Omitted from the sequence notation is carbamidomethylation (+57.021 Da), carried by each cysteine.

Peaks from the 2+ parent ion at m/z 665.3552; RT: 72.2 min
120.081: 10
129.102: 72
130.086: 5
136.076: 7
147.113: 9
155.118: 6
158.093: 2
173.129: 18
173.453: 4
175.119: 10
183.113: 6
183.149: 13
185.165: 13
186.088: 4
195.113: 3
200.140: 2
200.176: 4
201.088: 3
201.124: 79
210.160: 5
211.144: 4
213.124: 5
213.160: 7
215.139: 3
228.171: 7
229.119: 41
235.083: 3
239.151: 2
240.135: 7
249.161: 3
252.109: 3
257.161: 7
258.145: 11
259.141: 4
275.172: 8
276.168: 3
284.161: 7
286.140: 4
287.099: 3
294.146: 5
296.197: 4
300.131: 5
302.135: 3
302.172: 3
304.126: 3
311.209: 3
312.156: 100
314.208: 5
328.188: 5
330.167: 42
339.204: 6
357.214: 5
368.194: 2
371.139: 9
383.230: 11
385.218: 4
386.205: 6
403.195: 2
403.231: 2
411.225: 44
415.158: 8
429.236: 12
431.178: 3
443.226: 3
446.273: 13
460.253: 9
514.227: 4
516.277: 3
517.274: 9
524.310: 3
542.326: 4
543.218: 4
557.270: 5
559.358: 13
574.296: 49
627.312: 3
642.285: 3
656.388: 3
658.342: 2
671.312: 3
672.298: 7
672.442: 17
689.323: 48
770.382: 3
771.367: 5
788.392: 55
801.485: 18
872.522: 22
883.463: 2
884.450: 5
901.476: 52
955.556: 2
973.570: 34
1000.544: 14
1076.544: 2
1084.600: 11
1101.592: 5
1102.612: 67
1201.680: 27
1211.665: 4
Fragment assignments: {"129.102": "y1-H2O", "130.086": "y1-NH3", "147.113": "y1", "158.093": "internal GQ-CO", "185.165": "internal VI-CO", "186.088": "internal GQ", "201.124": "a2", "213.160": "internal VI", "215.139": "internal LT", "229.119": "b2", "257.161": "y2-H2O", "258.145": "y2-NH3", "275.172": "y2", "287.099": "internal DGGG", "296.197": "internal LTV-H2O", "300.131": "internal GGGQ", "302.172": "a3", "312.156": "b3-H2O", "314.208": "internal LTV", "328.188": "internal IVD", "330.167": "b3", "385.218": "y3-H2O", "386.205": "y3-NH3", "403.231": "y3", "411.225": "b4-H2O", "429.236": "b4", "443.226": "y4-NH3", "460.253": "y4", "517.274": "y5", "524.310": "b5-H2O", "542.326": "b5", "557.270": "y6-NH3", "574.296": "y6", "671.312": "y7-H2O", "672.298": "y7-NH3", "689.323": "y7", "770.382": "y8-H2O", "771.367": "y8-NH3", "788.392": "y8", "883.463": "y9-H2O", "884.450": "y9-NH3", "901.476": "y9", "1000.544": "y10", "1101.592": "y11"}
Match: DLTVIVDGGGQQK
Est. probability: 99%
Monoisotopic mass: 1328.6936 Da
Share of listed intensity explained: 63%
Backbone bonds with an ion: 11 of 12
Protein: Chaperonin GroEL (groEL, Q8R5X7)
Protein positions: 326-338
Organism: Fusobacterium nucleatum
Residues the ladder does not order: D1-L2
Likely interfering peptide: KVETAEILGITR, 2+, precursor 665.39. Ions: y1 175.119, b2 228.171, y2 276.168, b3 357.214, y4 446.273, y5 559.358, b6 658.342, y6 672.442, y7 801.485, y8 872.522, y9 973.570, y10 1102.612, y11 1201.680

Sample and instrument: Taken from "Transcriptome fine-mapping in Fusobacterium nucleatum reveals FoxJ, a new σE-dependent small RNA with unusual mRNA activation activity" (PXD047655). The biological material was derived from Fusobacterium nucleatum subsp. nucleatum ATCC 23726. Conditions of this sample: strain: ATCC 23726; material: cells; genome: NZ_CP028109.1. Digestion enzyme: trypsin. For these measurements the instrument was Orbitrap Fusion and fragmentation was done by HCD.